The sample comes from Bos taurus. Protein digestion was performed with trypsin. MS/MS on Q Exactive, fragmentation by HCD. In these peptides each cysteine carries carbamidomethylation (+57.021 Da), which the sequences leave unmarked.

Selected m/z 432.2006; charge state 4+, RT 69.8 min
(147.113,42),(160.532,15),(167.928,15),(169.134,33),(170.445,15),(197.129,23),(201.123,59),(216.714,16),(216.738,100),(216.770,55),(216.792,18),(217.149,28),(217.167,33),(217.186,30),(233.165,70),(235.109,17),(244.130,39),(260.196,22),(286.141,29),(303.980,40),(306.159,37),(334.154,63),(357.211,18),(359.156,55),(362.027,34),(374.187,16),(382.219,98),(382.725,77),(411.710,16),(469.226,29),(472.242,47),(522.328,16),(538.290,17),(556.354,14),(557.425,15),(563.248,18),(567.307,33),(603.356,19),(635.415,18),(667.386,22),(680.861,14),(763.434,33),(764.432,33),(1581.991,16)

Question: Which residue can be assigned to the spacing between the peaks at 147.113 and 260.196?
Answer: The gap amounts to 113.083; the matching residue is leucine or isoleucine (L/I) at residue mass 113.084.

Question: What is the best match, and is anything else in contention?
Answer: KDDLEGMDFHDYLK - 0.99

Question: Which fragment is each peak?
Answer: {"147.113": "y1", "260.196": "y2", "538.290": "y4", "411.710": "y6++", "469.226": "y7++", "563.248": "y9++", "244.130": "b2", "359.156": "b3", "472.242": "b4"}

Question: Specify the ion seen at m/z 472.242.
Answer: At m/z 472.242 the ion is b4, which denotes the first 4 residues (KDDL), charge 1+.

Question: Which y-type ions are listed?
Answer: y1, y2, y4, y6, y7 and y9.